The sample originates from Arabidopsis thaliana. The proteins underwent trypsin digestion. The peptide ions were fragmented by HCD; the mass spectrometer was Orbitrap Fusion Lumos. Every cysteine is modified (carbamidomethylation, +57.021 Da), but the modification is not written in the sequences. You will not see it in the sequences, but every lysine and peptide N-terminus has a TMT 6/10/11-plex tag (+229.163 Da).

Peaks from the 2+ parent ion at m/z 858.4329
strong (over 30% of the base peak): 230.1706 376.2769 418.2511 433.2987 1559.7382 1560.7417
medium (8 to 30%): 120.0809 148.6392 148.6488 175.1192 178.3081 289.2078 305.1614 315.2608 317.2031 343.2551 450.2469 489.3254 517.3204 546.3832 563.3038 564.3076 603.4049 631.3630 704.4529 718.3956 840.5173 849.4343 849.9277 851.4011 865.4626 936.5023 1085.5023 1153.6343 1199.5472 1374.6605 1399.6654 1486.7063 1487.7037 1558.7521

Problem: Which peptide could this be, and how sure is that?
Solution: STVNSFANSEGAFR, 99%

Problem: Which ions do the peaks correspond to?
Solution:
  175.12 y1 +R
  450.25 y4 +GAF
  851.40 y8
  1085.50 y10 +SF
  1199.55 y11 +N
  1399.67 y13 +TV
  317.20 b1 +S
  418.25 b2 +T
  517.32 b3 +V
  631.36 b4 +N
  718.40 b5 +S
  865.46 b6 +F
  936.50 b7 +A
  305.16 y2-NH3
  289.21 a1
  489.33 a3
  849.43 parent-H2O²⁺
  849.93 parent-NH3²⁺
  120.08 imm(F)
  230.17 intact tag

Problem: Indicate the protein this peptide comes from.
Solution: Peroxidase 45 (PER45, Q96522), residues 281 to 294.

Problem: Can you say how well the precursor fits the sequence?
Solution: From the calculated m/z, 858.4312, an error of +2.0 ppm follows.

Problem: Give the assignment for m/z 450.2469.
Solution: m/z 450.2469 is due to y4, that is, the last 4 residues (GAFR), charge 1+.

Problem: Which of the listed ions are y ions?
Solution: y1, y4, y8, y10, y11 and y13.